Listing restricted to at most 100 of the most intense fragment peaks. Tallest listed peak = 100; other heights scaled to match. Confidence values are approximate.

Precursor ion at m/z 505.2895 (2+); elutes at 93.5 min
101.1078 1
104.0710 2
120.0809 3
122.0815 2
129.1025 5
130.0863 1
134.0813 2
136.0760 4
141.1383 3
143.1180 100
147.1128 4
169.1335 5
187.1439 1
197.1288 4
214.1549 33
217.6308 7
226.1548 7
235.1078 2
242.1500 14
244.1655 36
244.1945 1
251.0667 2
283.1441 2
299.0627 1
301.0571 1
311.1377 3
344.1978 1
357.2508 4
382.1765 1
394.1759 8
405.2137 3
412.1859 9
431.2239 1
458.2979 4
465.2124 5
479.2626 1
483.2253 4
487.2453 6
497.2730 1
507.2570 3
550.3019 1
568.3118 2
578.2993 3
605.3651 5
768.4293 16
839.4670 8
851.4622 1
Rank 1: [Carbamidomethyl]-IAYFTLPK (85%); alternatively anything else (15%)
Mods: carbamidomethylation on the N-terminus
Chemical formula: C50H76N10O12
Calculated monoisotopic mass: 1008.5644 Da
Precursor error: +0.0 ppm
Neutral mass: 1008.564 Da
Order not fixed by the main ion series: none
Annotated peaks: 147.1128 = y1, 244.1655 = y2, 357.2508 = y3, 458.2979 = y4, 605.3651 = y5, 768.4293 = y6, 839.4670 = y7, 242.1500 = b2, 405.2137 = b3, 129.1025 = y1-H2O, 130.0863 = y1-NH3, 226.1548 = y2-H2O, 143.1180 = a1, 214.1549 = a2, 235.1078 = int. AY, 283.1441 = int. YF-CO, 311.1377 = int. YF, 382.1765 = int. AYF, 394.1759 = int. YFT-H2O, 412.1859 = int. YFT, 483.2253 = int. AYFT, 101.1078 = immonium K, 120.0809 = immonium F, 136.0760 = immonium Y

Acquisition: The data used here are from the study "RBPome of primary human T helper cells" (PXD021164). The analysed material came from Homo sapiens. Sample details: material: CD4+ T helper cells (TH0 culture); treatment: UV crosslinking; extract: oligo-dT RNA interactome capture eluate, RNase treated. Protease: trypsin. Fragmentation by HCD; spectra measured on Q Exactive HF.